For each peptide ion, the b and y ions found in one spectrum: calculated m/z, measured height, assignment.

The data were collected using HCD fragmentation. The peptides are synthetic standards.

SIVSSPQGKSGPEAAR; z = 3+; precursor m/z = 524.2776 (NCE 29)
201.123 21 b2
300.192 3 b3
317.193 1 y3
500.762 2 y10^2
543.289 2 y5
549.289 37 y11^2
592.805 19 y12^2
600.310 4 y6
627.820 2 b13^2
636.321 45 y13^2
685.855 100 y14^2
687.342 8 y7
815.437 1 y8
872.458 6 y9
1000.517 1 y10
1097.570 2 y11

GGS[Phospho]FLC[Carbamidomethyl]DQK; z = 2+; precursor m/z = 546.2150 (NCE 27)
115.050 4 b2
147.113 13 y1
275.171 29 y2
282.049 10 b3
332.160 7 y5^2
390.198 22 y3
405.694 4 y6^2
542.201 1 b5
550.229 100 y4
663.313 91 y5
810.381 28 y6
817.259 1 b7
977.380 2 y7

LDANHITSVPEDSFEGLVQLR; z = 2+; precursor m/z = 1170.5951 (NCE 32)
175.119 10 y1
229.118 3 b2
288.203 3 y2
300.155 2 b3
414.198 3 b4
416.262 6 y3
515.330 4 y4
551.257 62 b5
628.414 1 y5
664.341 48 b6
685.436 15 y6
765.389 16 b7
814.478 3 y7
852.421 11 b8
951.489 15 b9
961.547 3 y8
964.000 3 y17^2
1048.579 26 y9
1056.540 2 y19^2
1163.605 6 y10
1292.648 3 y11
1389.701 100 y12
1488.769 11 y13
1575.801 16 y14
1676.849 35 y15
1789.933 9 y16